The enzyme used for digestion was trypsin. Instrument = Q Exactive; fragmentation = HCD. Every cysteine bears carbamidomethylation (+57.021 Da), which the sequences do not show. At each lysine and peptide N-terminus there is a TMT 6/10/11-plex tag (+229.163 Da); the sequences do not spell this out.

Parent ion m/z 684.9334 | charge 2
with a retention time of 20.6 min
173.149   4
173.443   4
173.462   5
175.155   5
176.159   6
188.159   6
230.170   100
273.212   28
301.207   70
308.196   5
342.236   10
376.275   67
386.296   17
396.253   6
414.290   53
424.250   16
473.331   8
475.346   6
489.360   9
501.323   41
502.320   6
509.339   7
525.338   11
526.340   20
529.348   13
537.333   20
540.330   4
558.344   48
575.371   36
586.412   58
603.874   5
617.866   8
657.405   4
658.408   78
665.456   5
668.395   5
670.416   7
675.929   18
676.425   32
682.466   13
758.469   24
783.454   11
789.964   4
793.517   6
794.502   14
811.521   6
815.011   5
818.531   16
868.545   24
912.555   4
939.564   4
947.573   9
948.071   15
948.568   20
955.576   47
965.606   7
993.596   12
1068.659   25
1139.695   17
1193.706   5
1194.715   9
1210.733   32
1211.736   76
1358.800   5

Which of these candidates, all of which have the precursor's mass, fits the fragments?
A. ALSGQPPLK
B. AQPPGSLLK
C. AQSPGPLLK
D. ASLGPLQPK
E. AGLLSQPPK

A: ALSGQPPLK. Series b and y, matched ions: 14 for A, 5 for B, 5 for C, 9 for D and 5 for E.

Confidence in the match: almost certain
Peak assignments: 230.170 is whole tag | 301.207 is b(1) | 376.275 is y(1) | 586.412 is y(3) | 414.290 is b(2) | 558.344 is b(4) | 955.576 is y(7) | 501.323 is b(3) | 676.425 is precursor-NH3(2+) | 273.212 is a(1) | 1068.659 is y(8) | 868.545 is y(6) | 675.929 is precursor-H2O(2+) | 386.296 is a(2) | 794.502 is y(5)-NH3 | 993.596 is b(8) | 783.454 is b(6) | 342.236 is y(4)(2+) | 489.360 is y(2) | 473.331 is a(3) | 811.521 is y(5) | 665.456 is y(4)-H2O | 308.196 is internal PPL | 668.395 is b(5)-H2O | 540.330 is b(4)-H2O